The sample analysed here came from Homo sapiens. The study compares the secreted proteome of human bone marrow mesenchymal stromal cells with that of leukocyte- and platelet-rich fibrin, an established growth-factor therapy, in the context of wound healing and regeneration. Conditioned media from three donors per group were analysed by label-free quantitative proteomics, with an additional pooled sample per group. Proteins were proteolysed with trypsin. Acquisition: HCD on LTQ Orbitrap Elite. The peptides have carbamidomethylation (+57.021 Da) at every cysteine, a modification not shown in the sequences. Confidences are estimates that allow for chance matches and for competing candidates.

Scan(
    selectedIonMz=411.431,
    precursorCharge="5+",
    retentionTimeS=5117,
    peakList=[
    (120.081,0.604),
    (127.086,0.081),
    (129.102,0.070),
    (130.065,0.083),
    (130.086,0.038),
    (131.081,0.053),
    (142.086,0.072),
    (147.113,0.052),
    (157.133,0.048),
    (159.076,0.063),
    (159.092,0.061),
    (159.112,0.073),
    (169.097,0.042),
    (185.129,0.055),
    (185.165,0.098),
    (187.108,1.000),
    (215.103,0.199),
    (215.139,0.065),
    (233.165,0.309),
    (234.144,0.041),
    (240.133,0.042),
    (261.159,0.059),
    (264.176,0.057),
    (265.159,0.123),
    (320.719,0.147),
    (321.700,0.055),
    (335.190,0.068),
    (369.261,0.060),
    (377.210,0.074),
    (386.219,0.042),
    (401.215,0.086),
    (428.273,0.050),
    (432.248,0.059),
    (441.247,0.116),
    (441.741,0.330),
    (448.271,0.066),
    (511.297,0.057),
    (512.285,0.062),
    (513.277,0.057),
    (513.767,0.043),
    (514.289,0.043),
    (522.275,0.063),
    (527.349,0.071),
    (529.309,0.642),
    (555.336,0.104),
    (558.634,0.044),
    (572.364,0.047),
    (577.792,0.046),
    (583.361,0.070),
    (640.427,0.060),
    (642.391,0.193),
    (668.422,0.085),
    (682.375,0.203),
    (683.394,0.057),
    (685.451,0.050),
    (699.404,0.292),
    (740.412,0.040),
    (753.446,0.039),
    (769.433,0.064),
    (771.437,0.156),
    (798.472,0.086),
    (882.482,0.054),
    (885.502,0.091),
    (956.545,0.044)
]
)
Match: DVLVRWLQGSQELPREK
Confidence in the match: confident
Calculated mass: 2052.1116 Da | Observed mass: 2052.119 Da | Order not shown by the fragments: D1-V2, L3-R5, L7-Q8, G9-Q11, R15-E16
Fragment assignments: y1 = 147.113, y3 = 432.248, y4 = 529.309, y4++ = 265.159, y5 = 642.391, y5++ = 321.700, y6 = 771.437, y6++ = 386.219, y9++ = 522.275, b2 = 215.103, b5 = 583.361, b6 = 769.433, y1-H2O = 129.102, y1-NH3 = 130.086, y4-H2O = 511.297, y4-NH3 = 512.285, y6-H2O++ = 377.210, y7-NH3 = 882.482, y7-H2O++ = 441.247, y7-NH3++ = 441.741, y9-H2O++ = 513.277, y9-NH3++ = 513.767, y10-NH3++ = 577.792, a2 = 187.108, int. LVR = 369.261, int. LVRW = 555.336, immonium W = 159.092